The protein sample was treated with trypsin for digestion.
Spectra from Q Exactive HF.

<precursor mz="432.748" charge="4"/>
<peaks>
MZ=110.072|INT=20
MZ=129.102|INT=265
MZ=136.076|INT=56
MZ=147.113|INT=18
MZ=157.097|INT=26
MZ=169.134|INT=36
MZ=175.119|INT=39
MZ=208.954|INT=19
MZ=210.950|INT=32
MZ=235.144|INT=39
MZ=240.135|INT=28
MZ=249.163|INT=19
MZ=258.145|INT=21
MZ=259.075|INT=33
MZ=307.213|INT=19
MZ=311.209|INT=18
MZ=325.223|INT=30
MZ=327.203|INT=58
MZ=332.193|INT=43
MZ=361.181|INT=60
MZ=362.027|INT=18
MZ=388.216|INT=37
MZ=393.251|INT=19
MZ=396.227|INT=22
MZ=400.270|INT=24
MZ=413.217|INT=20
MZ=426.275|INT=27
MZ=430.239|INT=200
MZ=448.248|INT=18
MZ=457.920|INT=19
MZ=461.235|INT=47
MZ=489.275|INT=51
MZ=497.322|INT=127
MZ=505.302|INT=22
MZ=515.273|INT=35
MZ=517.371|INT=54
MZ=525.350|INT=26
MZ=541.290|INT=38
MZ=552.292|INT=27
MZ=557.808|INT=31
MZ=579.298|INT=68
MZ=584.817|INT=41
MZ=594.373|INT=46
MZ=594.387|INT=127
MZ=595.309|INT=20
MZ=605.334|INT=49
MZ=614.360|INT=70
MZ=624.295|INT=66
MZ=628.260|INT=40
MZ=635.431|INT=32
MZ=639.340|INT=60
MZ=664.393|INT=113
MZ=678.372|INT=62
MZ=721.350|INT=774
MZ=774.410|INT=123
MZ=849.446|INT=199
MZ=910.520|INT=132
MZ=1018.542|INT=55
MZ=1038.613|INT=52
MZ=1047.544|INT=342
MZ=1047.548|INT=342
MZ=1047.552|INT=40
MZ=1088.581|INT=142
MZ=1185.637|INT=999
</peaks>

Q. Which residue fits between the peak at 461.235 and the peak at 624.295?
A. It works out to 163.060, which fits tyrosine (Y) (residue mass 163.063).

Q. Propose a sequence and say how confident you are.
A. GVTVKPVPTKPYEGQK
Certainty: firm
Other possibilities: none in contention

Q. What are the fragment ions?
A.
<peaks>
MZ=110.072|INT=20 ?
MZ=129.102|INT=265 a2
MZ=136.076|INT=56 imm Y
MZ=147.113|INT=18 y1
MZ=157.097|INT=26 b2
MZ=169.134|INT=36 ?
MZ=175.119|INT=39 ?
MZ=208.954|INT=19 ?
MZ=210.950|INT=32 ?
MZ=235.144|INT=39 ?
MZ=240.135|INT=28 b3-18
MZ=249.163|INT=19 ?
MZ=258.145|INT=21 b3
MZ=259.075|INT=33 ?
MZ=307.213|INT=19 ?
MZ=311.209|INT=18 ?
MZ=325.223|INT=30 int(VKP)
MZ=327.203|INT=58 int(PTK)
MZ=332.193|INT=43 y3
MZ=361.181|INT=60 y6^2
MZ=362.027|INT=18 ?
MZ=388.216|INT=37 ?
MZ=393.251|INT=19 ?
MZ=396.227|INT=22 ?
MZ=400.270|INT=24 ?
MZ=413.217|INT=20 ?
MZ=426.275|INT=27 ?
MZ=430.239|INT=200 ?
MZ=448.248|INT=18 ?
MZ=457.920|INT=19 ?
MZ=461.235|INT=47 y4
MZ=489.275|INT=51 ?
MZ=497.322|INT=127 ?
MZ=505.302|INT=22 ?
MZ=515.273|INT=35 y9-18^2
MZ=517.371|INT=54 ?
MZ=525.350|INT=26 ?
MZ=541.290|INT=38 ?
MZ=552.292|INT=27 ?
MZ=557.808|INT=31 ?
MZ=579.298|INT=68 ?
MZ=584.817|INT=41 ?
MZ=594.373|INT=46 ?
MZ=594.387|INT=127 ?
MZ=595.309|INT=20 ?
MZ=605.334|INT=49 ?
MZ=614.360|INT=70 ?
MZ=624.295|INT=66 y5
MZ=628.260|INT=40 ?
MZ=635.431|INT=32 ?
MZ=639.340|INT=60 ?
MZ=664.393|INT=113 ?
MZ=678.372|INT=62 ?
MZ=721.350|INT=774 y6
MZ=774.410|INT=123 ?
MZ=849.446|INT=199 y7
MZ=910.520|INT=132 ?
MZ=1018.542|INT=55 ?
MZ=1038.613|INT=52 ?
MZ=1047.544|INT=342 ?
MZ=1047.548|INT=342 y9
MZ=1047.552|INT=40 ?
MZ=1088.581|INT=142 ?
MZ=1185.637|INT=999 ?
</peaks>

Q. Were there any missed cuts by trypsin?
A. None present.